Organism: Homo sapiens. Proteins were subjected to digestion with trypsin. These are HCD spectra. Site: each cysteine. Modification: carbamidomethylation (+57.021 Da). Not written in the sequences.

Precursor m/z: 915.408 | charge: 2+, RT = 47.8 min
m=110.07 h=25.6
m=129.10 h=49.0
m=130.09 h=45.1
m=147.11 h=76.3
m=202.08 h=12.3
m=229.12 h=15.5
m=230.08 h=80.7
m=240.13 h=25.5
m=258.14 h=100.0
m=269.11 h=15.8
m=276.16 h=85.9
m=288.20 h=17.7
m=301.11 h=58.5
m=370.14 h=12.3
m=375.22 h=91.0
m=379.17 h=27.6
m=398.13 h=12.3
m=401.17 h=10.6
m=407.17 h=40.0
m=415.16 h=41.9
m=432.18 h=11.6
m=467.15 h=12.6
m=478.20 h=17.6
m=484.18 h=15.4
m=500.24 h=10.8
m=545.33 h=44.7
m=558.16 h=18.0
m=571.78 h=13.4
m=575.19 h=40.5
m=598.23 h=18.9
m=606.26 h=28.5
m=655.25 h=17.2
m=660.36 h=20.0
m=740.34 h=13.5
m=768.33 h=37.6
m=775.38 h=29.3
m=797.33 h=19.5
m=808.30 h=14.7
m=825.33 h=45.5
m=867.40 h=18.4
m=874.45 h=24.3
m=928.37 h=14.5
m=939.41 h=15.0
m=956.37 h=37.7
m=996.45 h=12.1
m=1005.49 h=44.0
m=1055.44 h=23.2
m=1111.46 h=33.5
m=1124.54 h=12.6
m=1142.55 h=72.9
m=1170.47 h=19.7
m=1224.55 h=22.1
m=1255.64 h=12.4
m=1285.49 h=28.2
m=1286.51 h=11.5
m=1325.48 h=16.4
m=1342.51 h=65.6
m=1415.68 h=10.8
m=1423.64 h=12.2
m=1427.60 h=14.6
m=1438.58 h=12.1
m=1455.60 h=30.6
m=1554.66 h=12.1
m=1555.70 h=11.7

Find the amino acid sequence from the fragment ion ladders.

Precursor at m/z 915.408 and 2+, hence neutral mass 1828.801 Da.

In the y series, reading runs from the C-terminus and begins at water plus a proton (19.018):
y1 147.11: +128.09 = K
y2 276.16: +129.05 = E
y3 375.22: +99.06 = V
y5 545.33: +170.11 = a gap that fits A + V, or G + L/I (order open)
y6 660.36: +115.03 = a gap consistent with D
y7 775.38: +115.02 = D
y8 874.45: +99.07 = V
y9 1005.49: +131.04 = M
y10 1142.55: +137.06 = H
y11 1255.64: +113.09 = L/I
y12 1415.68: +160.04 = C(+57.02)
Interval from the last y ion to the full peptide (MH+): 414.13 = an unresolved gap

b ions in order from the N-terminus, measured from a proton (1.007):
b2 230.08: +229.07 = a gap that fits D + N (order open)
b3 301.11: +71.03 = A
b4 415.16: +114.05 = N
b5 575.19: +160.03 = C(+57.02)
b7 825.33: +250.14 = a gap that fits H + L/I (order open)
b8 956.37: +131.04 = M
b9 1055.44: +99.07 = V
b10 1170.47: +115.03 = D
b11 1285.49: +115.02 = a gap consistent with D
b12 1342.51: +57.02 = G
b13 1455.60: +113.09 = L/I
b14 1554.66: +99.06 = V
From the last b ion to the whole peptide (MH+ - H2O): 257.14 = a gap that fits E + K, or R + T (order open)

Together the steps give {229.07}ANCLHMVD{115.02}GLVEK, with each open stretch written as its mass. Each L may be isoleucine.

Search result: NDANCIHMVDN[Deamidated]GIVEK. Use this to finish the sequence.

229.07: ND, 229.070 by calculation
115.02: N[Deamidated], 115.027 by calculation
The peptide's calculated mass is 1828.808 Da.

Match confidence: firm
Fragment ions: Imm-H (110.07); y1-H2O (129.10); y1-NH3 (130.09); y1 (147.11); a2 (202.08); internal VE (229.12); b2 (230.08); y2-H2O (258.14); internal HM (269.11); y2 (276.16); b3 (301.11); y3 (375.22); b4-NH3 (398.13); internal DN[Deamidated]GI (401.17); b4 (415.16); y5 (545.33); b5-NH3 (558.16); y10^2+ (571.78); b5 (575.19); y6 (660.36); y7 (775.38); a7 (797.33); b7-NH3 (808.30); b7 (825.33); y8 (874.45); a8 (928.37); b8 (956.37); y9 (1005.49); b9 (1055.44); y10-H2O (1124.54); y10 (1142.55); b10 (1170.47); y11 (1255.64); b11 (1285.49); b12-NH3 (1325.48); b12 (1342.51); y12 (1415.68); a13 (1427.60); b13-NH3 (1438.58); b13 (1455.60); b14 (1554.66)